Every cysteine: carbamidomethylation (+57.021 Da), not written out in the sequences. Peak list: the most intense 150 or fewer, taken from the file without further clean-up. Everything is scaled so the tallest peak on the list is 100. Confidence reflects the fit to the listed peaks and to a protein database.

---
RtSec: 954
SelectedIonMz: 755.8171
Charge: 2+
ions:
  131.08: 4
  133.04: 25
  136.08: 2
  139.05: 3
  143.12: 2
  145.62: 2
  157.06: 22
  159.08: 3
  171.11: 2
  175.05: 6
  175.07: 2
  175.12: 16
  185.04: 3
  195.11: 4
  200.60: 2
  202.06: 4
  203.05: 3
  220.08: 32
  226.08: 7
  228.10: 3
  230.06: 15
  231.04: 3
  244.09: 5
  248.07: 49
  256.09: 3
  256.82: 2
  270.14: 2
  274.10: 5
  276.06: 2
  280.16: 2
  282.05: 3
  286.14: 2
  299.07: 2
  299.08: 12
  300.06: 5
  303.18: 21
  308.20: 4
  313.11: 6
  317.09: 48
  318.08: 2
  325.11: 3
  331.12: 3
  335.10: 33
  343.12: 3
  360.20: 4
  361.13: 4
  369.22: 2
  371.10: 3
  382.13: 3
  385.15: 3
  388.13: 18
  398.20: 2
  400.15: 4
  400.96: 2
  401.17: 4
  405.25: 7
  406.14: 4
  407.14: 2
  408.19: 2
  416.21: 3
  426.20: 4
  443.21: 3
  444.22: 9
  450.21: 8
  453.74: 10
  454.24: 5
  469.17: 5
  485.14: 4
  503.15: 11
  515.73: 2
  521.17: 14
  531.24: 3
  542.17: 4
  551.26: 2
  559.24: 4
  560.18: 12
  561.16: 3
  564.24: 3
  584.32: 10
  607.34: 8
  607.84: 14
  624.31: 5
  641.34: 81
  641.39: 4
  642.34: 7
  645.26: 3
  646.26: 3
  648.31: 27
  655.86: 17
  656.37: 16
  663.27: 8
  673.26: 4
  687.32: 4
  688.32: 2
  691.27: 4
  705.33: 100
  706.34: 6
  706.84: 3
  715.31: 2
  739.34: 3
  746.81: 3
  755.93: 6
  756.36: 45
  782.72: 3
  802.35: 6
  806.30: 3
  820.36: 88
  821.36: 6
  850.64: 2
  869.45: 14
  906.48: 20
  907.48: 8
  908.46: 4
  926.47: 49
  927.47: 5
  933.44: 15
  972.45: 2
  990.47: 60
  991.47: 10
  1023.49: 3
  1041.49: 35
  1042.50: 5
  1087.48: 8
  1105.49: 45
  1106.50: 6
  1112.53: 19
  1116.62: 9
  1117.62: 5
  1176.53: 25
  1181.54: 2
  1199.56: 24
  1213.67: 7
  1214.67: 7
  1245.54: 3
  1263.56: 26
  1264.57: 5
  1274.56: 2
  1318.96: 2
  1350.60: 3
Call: CSSADGLDGPTM[Oxidation]GAR (secure)
PTMs: oxidation on M12
Formula: C57H95N19O25S2
Mass error: +0.6 ppm
Share of listed intensity explained: 77%
Observed mass: 1509.620 Da
Ions assigned: 705.33 (y7) | 820.36 (y8) | 641.34 (y7-CH4SO) | 990.47 (y10) | 926.47 (y10-CH4SO) | 248.07 (b2) | 317.09 (b3-H2O) | 756.36 (y8-CH4SO) | 1105.49 (y11) | 1041.49 (y11-CH4SO) | 335.10 (b3) | 220.08 (a2) | 648.31 (y6) | 1263.56 (y13) | 1176.53 (y12) | 133.04 (a1) | 1199.56 (y13-CH4SO) | 157.06 (internal SS-H2O) | 303.18 (y3) | 1112.53 (y12-CH4SO) | 388.13 (b4-H2O) | 175.12 (y1) | 230.06 (b2-H2O) | 933.44 (y9) | 521.17 (b5) | 869.45 (y9-CH4SO) | 560.18 (b6-H2O) | 503.15 (b5-H2O) | 991.47 (y10 13C) | 584.32 (y6-CH4SO) | 663.27 (a7) | 1087.48 (y11-H2O) | 450.21 (y4) | 642.34 (y7-CH4SO 13C) | 1106.50 (y11 13C) | 706.34 (y7 13C) | 802.35 (y8-H2O) | 821.36 (y8 13C) | 274.10 (internal SAD) | 1042.50 (y11-CH4SO 13C) | 1264.57 (y13 13C) | 927.47 (y10-CH4SO 13C) | 244.09 (internal ADG) | 406.14 (b4) | 361.13 (internal SSAD) | 687.32 (y7-H2O) | 401.17 (internal DGLD) | 131.08 (internal SA-CO) | 673.26 (b7-H2O) | 691.27 (b7) | 159.08 (internal SA) | 1350.60 (y14) | 256.09 (internal SAD-H2O) | 806.30 (b8) | 1245.54 (y13-H2O) | 331.12 (internal SADG) | 746.81 (parent-H2O++) | 972.45 (y10-H2O) | 175.07 (internal SS) | 551.26 (y5) | 171.11 (internal GL) | 286.14 (internal DGL) | 407.14 (b4 13C) | 143.12 (internal GL-CO)

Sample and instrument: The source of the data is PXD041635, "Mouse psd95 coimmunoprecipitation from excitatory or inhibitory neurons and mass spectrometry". Species of origin: Mus musculus. The sample: genotype: PSD95-GFP knock-in, Cre in vGAT inhibitory neurons; neuron type: inhibitory; extract: GFP nanobody pull-down of PSD95 complexes. For digestion, trypsin was used. Peptides were fragmented with HCD and the spectra were recorded on LTQ.